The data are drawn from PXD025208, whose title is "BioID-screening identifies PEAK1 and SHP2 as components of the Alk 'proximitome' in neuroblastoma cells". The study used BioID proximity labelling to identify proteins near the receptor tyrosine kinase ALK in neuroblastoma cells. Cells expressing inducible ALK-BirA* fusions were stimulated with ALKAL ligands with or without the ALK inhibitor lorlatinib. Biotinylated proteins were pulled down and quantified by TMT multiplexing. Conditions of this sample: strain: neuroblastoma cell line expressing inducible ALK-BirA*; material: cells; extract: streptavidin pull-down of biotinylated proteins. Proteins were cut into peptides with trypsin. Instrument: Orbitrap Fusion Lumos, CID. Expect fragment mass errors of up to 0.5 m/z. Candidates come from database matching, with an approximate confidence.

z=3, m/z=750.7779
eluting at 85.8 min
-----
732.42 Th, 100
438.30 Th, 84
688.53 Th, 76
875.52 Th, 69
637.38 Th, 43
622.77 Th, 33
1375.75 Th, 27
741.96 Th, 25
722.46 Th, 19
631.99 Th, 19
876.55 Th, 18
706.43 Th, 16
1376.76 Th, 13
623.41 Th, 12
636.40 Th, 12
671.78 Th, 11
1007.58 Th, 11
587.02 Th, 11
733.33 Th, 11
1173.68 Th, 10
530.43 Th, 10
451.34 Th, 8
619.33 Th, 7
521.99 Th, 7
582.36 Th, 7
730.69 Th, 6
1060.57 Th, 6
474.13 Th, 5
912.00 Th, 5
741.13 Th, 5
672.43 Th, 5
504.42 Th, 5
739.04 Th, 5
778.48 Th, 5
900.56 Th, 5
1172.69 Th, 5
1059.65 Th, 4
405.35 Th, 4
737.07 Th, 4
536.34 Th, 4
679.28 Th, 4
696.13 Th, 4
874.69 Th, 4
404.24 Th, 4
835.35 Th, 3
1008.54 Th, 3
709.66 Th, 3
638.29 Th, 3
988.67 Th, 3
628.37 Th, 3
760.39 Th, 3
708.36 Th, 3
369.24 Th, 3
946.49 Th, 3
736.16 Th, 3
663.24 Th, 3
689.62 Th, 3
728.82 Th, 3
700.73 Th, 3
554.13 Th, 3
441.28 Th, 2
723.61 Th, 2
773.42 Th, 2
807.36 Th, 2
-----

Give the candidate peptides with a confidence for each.
* (+304.21)-LQGYQLPSALPPVMK(+304.21)	very strong, 99%

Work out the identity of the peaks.
y(5)++ 438.30, b(10)++ 688.53, y(5) 875.52, y(9)++ or b(9)-H2O++ 622.77, b(10) 1375.75, b(9)++ 631.99, y(5) iso1 876.55, b(10) iso1 1376.76, b(6) 1007.58, b(8)-H2O 1173.68, y(7)++ 530.43, y(1) 451.34, y(2) 582.36, y(4) 778.48, b(14)++ 900.56, y(7) 1059.65, b(11)++ 737.07, b(6) iso1 1008.54, y(6) 988.67

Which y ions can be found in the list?
y1, y2, y4, y5, y6 and y7.

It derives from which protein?
Intersectin-1 (ITSN1, Q15811), residues 89 to 103.

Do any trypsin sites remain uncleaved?
Zero.

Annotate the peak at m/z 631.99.
m/z 631.99: b(9)++, the first 9 residues (LQGYQLPSA), charge 2+.